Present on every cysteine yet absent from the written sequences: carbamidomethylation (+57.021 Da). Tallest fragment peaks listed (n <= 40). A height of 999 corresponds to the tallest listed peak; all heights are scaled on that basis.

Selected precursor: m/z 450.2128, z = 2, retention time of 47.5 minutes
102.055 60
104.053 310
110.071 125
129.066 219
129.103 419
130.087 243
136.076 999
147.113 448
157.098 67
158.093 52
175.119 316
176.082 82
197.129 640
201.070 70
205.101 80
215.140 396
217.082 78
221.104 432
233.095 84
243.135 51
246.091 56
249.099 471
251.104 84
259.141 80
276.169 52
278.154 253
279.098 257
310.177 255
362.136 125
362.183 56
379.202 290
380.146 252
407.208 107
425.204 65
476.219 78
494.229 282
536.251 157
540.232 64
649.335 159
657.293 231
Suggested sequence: EIYDTMK, probability 0.99
Error: +0.5 ppm | Intensity explained: 59% | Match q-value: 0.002 | Protein's organism: Fusobacterium nucleatum | Order not fixed by the main ion series: E1-I2
Ions assigned: 136.08 = immonium Y | 147.11 = y1 | 129.10 = y1-18 | 215.14 = a2 | 104.05 = immonium M | 379.20 = y3 | 494.23 = y4 | 279.10 = internal YD | 278.15 = y2 | 380.15 = internal YDT | 130.09 = y1-17 | 657.29 = y5 | 362.14 = internal YDT-18 | 233.10 = internal TM | 251.10 = internal YD-28 | 205.10 = internal TM-28 | 476.22 = y4-18 | 217.08 = internal DT | 102.06 = a1 | 243.14 = b2

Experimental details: In terms of species, the sample is from Fusobacterium nucleatum subsp. nucleatum ATCC 23726. Protease: trypsin. Spectra were recorded on Orbitrap Fusion using HCD fragmentation.